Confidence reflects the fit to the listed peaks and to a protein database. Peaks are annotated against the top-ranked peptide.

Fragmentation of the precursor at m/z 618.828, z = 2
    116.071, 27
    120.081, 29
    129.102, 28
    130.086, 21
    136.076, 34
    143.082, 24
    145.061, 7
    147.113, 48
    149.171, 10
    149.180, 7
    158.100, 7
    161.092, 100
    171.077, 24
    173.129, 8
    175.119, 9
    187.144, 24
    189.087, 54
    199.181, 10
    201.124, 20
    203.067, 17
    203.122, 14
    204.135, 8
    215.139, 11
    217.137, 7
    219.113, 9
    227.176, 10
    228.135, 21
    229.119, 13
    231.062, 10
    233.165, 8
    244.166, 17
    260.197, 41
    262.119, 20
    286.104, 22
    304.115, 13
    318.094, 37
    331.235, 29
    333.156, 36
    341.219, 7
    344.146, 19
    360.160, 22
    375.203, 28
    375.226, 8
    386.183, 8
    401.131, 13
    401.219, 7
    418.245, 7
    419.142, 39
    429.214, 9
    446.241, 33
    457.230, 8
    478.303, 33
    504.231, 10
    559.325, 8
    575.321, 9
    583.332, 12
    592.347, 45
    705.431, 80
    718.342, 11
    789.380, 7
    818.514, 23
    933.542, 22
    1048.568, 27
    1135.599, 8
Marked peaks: 120.081 [immonium F]; 129.102 [y1-H2O]; 130.086 [y1-NH3]; 147.113 [y1]; 161.092 [a2]; 171.077 [b2-H2O]; 189.087 [b2]; 199.181 [int IL-CO]; 201.124 [int DI-CO]; 203.067 [int SD]; 219.113 [int FA]; 227.176 [int IL]; 228.135 [int LN]; 229.119 [int DI]; 231.062 [int DD]; 260.197 [y2]; 262.119 [int NF]; 286.104 [b3-H2O]; 304.115 [b3]; 318.094 [int SDD]; 331.235 [y3]; 333.156 [int NFA]; 341.219 [int ILN]; 344.146 [int DDI]; 375.203 [int LNF]; 401.131 [b4-H2O]; 419.142 [b4]; 446.241 [int LNFA]; 457.230 [int DDIL]; 478.303 [y4]; 575.321 [y5-NH3]; 592.347 [y5]; 705.431 [y6]; 818.514 [y7]; 933.542 [y8]; 1048.568 [y9]; 1135.599 [y10]
Possible identities:
1) TSDDILNFAIK | likely, 70%
2) TSDDILNFALK | unlikely, 25%
These differ only by I and L, which have the same mass.

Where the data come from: Organism: Fusobacterium nucleatum subsp. nucleatum ATCC 23726. Sample conditions: strain: ATCC 23726; material: cells; genome: NZ_CP028109.1. The proteins underwent trypsin digestion. MS instrument: Orbitrap Fusion | fragmentation: HCD.